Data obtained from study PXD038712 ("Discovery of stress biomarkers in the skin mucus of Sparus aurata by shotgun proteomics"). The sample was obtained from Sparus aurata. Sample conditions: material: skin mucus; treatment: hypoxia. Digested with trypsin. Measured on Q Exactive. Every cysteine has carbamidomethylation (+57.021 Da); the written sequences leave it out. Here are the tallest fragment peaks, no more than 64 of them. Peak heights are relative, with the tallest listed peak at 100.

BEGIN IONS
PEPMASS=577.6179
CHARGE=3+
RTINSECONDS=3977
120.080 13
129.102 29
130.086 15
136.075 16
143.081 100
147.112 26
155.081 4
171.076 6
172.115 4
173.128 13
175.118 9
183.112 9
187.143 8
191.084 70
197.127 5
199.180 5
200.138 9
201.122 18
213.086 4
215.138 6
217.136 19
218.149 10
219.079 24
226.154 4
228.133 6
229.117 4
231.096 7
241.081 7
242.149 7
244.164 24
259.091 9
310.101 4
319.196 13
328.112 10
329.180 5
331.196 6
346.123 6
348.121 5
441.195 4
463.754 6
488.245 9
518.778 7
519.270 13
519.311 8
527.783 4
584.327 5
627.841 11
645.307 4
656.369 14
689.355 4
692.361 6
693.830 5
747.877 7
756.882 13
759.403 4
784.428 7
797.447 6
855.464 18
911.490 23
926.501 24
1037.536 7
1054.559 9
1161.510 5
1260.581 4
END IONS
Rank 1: SMEESLQAAQHSITAK
Estimated probability: 0.99
Modifications: none
Formula: C71H119N21O27S
Calculated mass: 1729.8305 Da
Error: +0.8 ppm
Intensity explained: 71%
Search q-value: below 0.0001
Protein match: Kinectin 1 (KTN1, A0A671USX8)
Residues: 803-818
Organism: Sparus aurata
Neutral mass: 1729.832 Da
Order not fixed by the main ion series: S1-M2, S12-I13
Peak labels:
129.102	y1-H2O+
130.086	y1-NH3+
143.081	internal-AA
147.112	y1+
187.143	internal-IT-CO
191.084	a2+
197.127	internal-IT-H2O
200.138	y2-H2O+
201.122	y2-NH3+
215.138	internal-IT
218.149	y2+
219.079	b2+
231.096	internal-EE-CO
241.081	internal-EE-H2O
242.149	internal-LQ
259.091	internal-EE
319.196	y3+
328.112	internal-EES-H2O
329.180	internal-SLQ
346.123	internal-EES
348.121	b3+
463.754	y9++
518.778	y10-H2O++
519.270	y10-NH3++
519.311	y5+
527.783	y10++
584.327	y11++
627.841	y12++
656.369	y6+
692.361	y13++
747.877	y14-H2O++
756.882	y14++
784.428	y7+
855.464	y8+
926.501	y9+
1037.536	y10-NH3+
1054.559	y10+